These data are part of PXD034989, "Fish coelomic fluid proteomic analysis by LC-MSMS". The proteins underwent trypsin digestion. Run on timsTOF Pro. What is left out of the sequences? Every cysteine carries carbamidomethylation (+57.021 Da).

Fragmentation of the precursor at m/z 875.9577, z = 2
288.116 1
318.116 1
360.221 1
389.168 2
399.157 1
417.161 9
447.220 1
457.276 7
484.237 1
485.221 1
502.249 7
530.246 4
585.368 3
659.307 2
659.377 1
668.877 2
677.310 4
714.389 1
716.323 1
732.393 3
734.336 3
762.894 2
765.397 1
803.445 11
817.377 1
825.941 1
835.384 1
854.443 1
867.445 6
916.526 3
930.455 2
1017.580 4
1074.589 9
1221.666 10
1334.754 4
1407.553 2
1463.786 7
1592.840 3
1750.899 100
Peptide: TGEEIFGTISMKPNVK
Posterior probability: 0.99
Could also be: none close
Modified residues: none
Monoisotopic mass: 1749.8971 Da
Error: +2.1 ppm
Matched intensity: 94%
Neutral mass: 1749.901 Da
Order taken from the database: T1-G2, S10-M11, N14-K16
Peak identities:
mz,ion
360.221,y3
457.276,y4
585.368,y5
803.445,y7
916.526,y8
1017.580,y9
1074.589,y10
1221.666,y11
1334.754,y12
1463.786,y13
732.393,y13²⁺
1592.840,y14
288.116,b3
417.161,b4
530.246,b5
677.310,b6
734.336,b7
835.384,b8
659.377,y12-NH3²⁺
399.157,b4-H2O
659.307,b6-H2O
716.323,b7-H2O
817.377,b8-H2O
930.455,b9-H2O
389.168,a4
502.249,a5
867.445,precursor-NH3²⁺
1750.899,precursor
447.220,int EIFG